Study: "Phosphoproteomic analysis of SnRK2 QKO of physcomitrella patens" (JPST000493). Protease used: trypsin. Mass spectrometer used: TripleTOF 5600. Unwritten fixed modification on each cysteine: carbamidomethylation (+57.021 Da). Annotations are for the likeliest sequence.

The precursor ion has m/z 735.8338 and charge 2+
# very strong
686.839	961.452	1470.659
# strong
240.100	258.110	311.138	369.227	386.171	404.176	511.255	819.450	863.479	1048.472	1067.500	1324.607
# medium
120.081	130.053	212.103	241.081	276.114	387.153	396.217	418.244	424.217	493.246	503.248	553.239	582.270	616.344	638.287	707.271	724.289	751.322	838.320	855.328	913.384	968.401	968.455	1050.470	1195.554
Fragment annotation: {"y2-H2O": 258.110, "y2": 276.114, "y3-H2O": 386.171, "y3-NH3": 387.153, "y3": 404.176, "y4": 503.248, "b4": 553.239, "b6-NH3": 707.271, "b6": 724.289, "b7-NH3": 838.320, "b7": 855.328, "b9-NH3": 1050.470, "b9": 1067.500, "b10": 1195.554, "b11": 1324.607, "p": 1470.659}
Peptide candidates:
1) LM(+15.99)EYGNMLVQEQ (high, 98%)
Mods: oxidation on M2
Calculated monoisotopic mass: 1469.6531 Da
Matched intensity: 41%
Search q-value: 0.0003
Observed mass: 1469.653 Da
Order taken from the database: L1-Y4, G5-N6